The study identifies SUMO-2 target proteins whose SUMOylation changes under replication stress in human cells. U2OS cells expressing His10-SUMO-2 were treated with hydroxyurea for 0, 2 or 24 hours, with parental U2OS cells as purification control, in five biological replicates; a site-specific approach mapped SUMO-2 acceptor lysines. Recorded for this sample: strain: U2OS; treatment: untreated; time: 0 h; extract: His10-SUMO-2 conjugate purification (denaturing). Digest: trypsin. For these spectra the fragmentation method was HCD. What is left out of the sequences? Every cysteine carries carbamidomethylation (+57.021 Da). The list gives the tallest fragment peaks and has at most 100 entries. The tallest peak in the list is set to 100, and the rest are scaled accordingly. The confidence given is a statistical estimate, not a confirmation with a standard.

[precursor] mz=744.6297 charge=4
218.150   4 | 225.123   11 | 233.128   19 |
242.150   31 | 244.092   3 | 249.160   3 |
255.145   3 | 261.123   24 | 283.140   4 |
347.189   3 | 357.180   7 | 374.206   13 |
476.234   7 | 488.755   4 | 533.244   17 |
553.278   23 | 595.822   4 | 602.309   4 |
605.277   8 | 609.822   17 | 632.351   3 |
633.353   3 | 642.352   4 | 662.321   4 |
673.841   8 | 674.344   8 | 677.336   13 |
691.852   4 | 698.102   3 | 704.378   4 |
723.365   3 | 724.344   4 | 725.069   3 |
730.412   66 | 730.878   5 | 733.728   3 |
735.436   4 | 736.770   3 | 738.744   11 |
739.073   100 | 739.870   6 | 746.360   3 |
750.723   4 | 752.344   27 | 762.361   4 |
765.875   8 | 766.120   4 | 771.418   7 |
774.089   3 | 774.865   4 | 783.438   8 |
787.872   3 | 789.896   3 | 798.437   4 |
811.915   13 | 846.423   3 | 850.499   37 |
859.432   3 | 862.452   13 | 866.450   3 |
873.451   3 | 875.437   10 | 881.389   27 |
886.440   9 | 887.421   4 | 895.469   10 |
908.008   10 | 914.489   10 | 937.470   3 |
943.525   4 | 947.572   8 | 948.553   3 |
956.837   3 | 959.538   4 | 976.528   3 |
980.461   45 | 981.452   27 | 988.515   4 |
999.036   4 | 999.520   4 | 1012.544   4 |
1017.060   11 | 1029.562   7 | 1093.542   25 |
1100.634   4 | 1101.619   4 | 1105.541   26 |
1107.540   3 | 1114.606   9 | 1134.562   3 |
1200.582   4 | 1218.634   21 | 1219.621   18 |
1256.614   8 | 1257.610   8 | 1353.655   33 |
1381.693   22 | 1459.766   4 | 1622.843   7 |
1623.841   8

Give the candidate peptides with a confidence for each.
LQPGQVLHMVNELYPYIVEFEEEAK [very strong, 99%]

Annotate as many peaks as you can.
mz,ion
218.150,y2
225.123,b2-NH3
242.150,b2
283.140,internal QPG
347.189,y3
374.206,internal LYP
476.234,y4
605.277,y5
632.351,internal PGQVLH
673.841,b12++
674.344,b12++ isotope
677.336,y11++
752.344,y6
811.915,b14++
881.389,y7
980.461,y8
1093.542,y9
1256.614,y10
1257.610,y10 isotope
1353.655,y11
1459.766,b13
1622.843,b14
1623.841,b14 isotope

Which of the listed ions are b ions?
b2, b12, b13 and b14.